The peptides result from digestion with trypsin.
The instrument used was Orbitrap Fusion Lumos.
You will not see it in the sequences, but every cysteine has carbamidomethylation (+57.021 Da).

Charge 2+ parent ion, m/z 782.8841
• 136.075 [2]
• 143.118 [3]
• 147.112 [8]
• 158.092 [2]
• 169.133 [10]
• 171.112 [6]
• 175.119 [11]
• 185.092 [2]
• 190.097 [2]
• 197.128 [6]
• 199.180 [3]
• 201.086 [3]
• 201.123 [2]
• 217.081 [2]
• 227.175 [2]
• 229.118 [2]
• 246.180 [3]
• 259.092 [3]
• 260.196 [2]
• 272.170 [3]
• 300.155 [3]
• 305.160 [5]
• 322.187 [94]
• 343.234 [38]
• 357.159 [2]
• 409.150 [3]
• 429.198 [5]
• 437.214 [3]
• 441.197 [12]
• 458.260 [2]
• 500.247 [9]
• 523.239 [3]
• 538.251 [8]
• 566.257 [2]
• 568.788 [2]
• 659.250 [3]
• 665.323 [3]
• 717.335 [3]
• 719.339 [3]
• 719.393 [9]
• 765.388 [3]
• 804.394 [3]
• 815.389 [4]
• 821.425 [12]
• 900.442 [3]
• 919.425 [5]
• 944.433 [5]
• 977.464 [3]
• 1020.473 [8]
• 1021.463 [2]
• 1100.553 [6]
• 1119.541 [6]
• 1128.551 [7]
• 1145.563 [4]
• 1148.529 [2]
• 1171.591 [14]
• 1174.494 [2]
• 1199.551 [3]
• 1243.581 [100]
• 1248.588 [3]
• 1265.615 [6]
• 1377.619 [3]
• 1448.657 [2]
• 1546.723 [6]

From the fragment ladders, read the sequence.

Precursor at m/z 782.8841 and 2+, hence neutral mass 1563.754 Da.

y ions in order from the C-terminus, measured from water plus a proton (19.018):
y1 175.119: +156.101 = R
y2 322.187: +147.068 = F
y3 437.214: +115.027 = D
y4 566.257: +129.043 = E
y5 665.323: +99.066 = V
y6 821.425: +156.102 = R
y ion 1265.615: +444.190 = residues left unassigned
Between the last y ion and the whole peptide (MH+): 299.15 = a gap, perhaps L/I + W

Stepping through the b ions from the N-terminus, beginning from a proton (1.007):
b2 171.112: +170.105 = a gap, perhaps A + V, or G + L/I
b3 300.155: +129.043 = E
b4 429.198: +129.043 = E
b ion 900.442: +471.244 = residues left unassigned
b ion 1128.551: +228.109 = a gap, perhaps D + L/I, or E + V, or M + P
b ion 1243.581: +115.030 = D
Step from the last b ion to MH+ less water: 303.17 = a gap, perhaps F + R

b 429.198 plus y 821.425 differs from the neutral mass plus two protons by 315.15 = residues left unassigned

That gives [gap 170.105]EE[gap 315.15]RVEDFR; these steps do not settle the rest.

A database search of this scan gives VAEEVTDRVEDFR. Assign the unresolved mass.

VA accounts for the 170.105 gap (calc. 170.106).
VTD accounts for the 315.15 gap (calc. 315.143).
Whole peptide: calculated 1563.753 Da, measured 1563.754.

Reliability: 0.99
Peak assignments:
- 143.118: a_2
- 158.092: y_1-NH3
- 171.112: b_2
- 175.119: y_1
- 201.086: internal AE
- 201.123: internal VT
- 217.081: internal TD
- 229.118: internal EV
- 259.092: internal EE
- 300.155: b_3
- 305.160: y_2-NH3
- 322.187: y_2
- 429.198: b_4
- 437.214: y_3
- 500.247: internal DRVE
- 566.257: y_4
- 568.788: y_9++
- 665.323: y_5
- 804.394: y_6-NH3
- 821.425: y_6
- 900.442: b_8
- 919.425: y_7-NH3
- 1020.473: y_8-NH3
- 1100.553: a_10
- 1119.541: y_9-NH3
- 1128.551: b_10
- 1243.581: b_11
- 1248.588: y_10-NH3
- 1265.615: y_10
- 1377.619: y_11-NH3
- 1448.657: y_12-NH3